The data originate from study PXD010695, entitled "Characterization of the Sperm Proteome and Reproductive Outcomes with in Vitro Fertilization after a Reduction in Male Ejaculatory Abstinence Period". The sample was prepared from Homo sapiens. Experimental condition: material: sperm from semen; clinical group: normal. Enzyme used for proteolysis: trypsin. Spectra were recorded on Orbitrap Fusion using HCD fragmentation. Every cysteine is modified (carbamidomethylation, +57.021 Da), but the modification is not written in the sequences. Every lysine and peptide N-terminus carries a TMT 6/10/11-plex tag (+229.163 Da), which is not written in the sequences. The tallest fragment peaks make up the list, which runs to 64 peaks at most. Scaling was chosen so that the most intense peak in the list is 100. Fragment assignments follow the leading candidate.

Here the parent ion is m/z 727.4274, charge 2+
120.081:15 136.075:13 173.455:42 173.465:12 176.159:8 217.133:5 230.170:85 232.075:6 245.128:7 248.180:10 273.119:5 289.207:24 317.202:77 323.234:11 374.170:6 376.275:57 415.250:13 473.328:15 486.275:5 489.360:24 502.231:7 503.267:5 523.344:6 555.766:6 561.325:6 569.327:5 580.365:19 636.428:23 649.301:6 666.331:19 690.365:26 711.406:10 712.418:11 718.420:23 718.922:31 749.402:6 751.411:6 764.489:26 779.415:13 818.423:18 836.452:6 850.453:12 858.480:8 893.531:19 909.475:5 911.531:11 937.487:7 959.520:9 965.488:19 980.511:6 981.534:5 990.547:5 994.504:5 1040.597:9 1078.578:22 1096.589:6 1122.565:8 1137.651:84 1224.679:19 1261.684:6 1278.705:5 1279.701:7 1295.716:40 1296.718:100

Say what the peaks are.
[(376.275, "y1 +K"), (489.360, "y2 +L"), (636.428, "y3 +F"), (764.489, "y4 +Q"), (893.531, "y5 +E"), (1040.597, "y6 +F"), (1137.651, "y7 +P"), (569.327, "y7++"), (317.202, "b1 +S"), (561.325, "b3 +PF"), (690.365, "b4 +E"), (818.423, "b5 +Q"), (965.488, "b6 +F"), (1078.578, "b7 +L"), (289.207, "a1"), (718.420, "parent-H2O++"), (217.133, "internal PF-CO"), (245.128, "internal PF"), (374.170, "internal PFE"), (502.231, "internal PFEQ"), (649.301, "internal PFEQF"), (120.081, "Imm-F"), (230.170, "tag ion"), (718.922, "parent-H2O++ isotope")]

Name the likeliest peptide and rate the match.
{"SPFEQFLK": "confident, 99%"}

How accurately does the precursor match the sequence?
Error +1.4 ppm vs. calculated m/z 727.4264.